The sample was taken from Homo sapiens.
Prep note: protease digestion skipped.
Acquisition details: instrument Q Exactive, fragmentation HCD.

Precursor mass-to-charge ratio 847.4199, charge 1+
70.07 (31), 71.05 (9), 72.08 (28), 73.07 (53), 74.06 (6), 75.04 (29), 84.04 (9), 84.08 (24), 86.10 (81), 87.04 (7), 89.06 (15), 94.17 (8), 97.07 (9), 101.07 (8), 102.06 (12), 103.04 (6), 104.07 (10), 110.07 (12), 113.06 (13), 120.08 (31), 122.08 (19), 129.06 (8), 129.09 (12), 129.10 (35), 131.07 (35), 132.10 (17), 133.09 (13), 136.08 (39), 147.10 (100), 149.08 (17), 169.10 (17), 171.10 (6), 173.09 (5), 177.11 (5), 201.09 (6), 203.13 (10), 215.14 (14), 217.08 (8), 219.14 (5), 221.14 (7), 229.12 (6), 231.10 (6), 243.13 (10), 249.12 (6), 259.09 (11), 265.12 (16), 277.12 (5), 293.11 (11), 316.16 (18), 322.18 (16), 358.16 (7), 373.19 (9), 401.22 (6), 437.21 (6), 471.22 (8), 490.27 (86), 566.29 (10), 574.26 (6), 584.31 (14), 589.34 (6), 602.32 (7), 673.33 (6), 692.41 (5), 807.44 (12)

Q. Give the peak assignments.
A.
- 322.18: y3 +FGV
- 490.27: y5 +PA
- 589.34: y6 +V
- 259.09: b2 +EE
- 358.16: b3 +V
- 673.33: b6 +PAF
- 437.21: b4-H2O
- 102.06: a1
- 231.10: a2
- 316.16: internal PAF
- 373.19: internal PAFG
- 70.07: imm. P
- 72.08: imm. V
- 84.04: imm. E-H2O
- 120.08: imm. F

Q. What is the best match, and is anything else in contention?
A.
* EEVPAFGV [confident]

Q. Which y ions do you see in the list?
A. y3, y5 and y6.